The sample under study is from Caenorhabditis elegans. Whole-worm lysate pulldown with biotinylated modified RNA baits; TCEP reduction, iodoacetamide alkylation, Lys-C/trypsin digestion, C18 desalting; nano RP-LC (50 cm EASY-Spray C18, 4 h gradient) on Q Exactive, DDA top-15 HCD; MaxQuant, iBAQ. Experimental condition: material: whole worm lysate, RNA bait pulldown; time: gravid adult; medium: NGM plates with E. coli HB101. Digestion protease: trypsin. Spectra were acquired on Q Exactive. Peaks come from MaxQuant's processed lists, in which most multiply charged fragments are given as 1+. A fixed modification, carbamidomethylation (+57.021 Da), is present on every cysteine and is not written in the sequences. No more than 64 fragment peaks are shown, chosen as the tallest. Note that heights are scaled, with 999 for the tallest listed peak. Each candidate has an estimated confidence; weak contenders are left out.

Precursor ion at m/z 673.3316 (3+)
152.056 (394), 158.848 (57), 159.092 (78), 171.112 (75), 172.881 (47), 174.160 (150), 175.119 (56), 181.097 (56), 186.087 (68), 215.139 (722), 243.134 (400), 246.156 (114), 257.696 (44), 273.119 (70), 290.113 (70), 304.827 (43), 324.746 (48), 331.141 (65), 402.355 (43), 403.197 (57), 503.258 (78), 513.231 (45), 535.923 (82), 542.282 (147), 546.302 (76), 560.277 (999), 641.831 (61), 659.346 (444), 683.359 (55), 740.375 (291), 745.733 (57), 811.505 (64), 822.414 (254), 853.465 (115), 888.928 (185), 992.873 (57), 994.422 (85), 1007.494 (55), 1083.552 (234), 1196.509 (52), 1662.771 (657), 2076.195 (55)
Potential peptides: {"EIIGCYAQTELGHGSNLR": "99%"}
Mods: only the fixed ones
Elemental formula: C85H136N26O29S
Calculated mass: 2016.9687 Da
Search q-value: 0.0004
From protein: Acyl-coenzyme A oxidase acox-1.2 (acox-1.2, O62137)
Marked peaks: 171.112 internal IG, 175.119 y1, 215.139 a2, 243.134 b2, 331.141 internal IGC, 542.282 y10^2, 546.302 y5, 641.831 y12^2, 683.359 y6, 740.375 y7, 853.465 y8, 1083.552 y10, 1662.771 y15